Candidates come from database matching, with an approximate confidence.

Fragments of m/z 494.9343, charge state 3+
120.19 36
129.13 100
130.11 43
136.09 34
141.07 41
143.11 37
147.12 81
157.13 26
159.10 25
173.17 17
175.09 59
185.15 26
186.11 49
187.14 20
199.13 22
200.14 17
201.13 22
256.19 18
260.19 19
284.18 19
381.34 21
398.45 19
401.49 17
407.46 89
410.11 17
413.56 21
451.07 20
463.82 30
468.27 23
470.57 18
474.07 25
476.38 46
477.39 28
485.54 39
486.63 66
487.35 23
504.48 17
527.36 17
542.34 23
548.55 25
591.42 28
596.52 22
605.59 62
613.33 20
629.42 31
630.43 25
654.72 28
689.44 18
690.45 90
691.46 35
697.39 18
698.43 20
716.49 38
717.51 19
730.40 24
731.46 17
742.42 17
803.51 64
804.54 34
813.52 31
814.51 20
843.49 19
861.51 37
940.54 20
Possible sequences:
1. SSVGVLDKEGNLHK (very strong, 99%)
PTMs: none; Molecular formula: C63H107N19O22; Mass error: -1.8 ppm; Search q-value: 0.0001; Protein match: Uncharacterized protein (A0A913WU92); Protein positions: 526-539; Protein's organism: Exaiptasia diaphana; Measured neutral mass: 1481.781 Da; Order not fixed by the main ion series: G4-V5, E9-G10
Fragment annotation: {"129.13": "y_1-18", "147.12": "y_1", "486.63": "b_10^2", "605.59": "y_11^2", "175.09": "b_2", "591.42": "b_12-18^2", "654.72": "y_12^2", "199.13": "y_3^2", "413.56": "y_7^2", "940.54": "y_8", "698.43": "y_13^2", "284.18": "y_2", "256.19": "b_3-18 or y_4^2", "697.39": "y_6", "527.36": "y_9^2"}

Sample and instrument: This one is from Exaiptasia diaphana. Sample conditions: material: host tissue fraction (symbionts removed). Peptides were produced with trypsin as the protease. For these measurements the instrument was Orbitrap Fusion Lumos and fragmentation was done by HCD. Fragment tolerance: 0.5 m/z.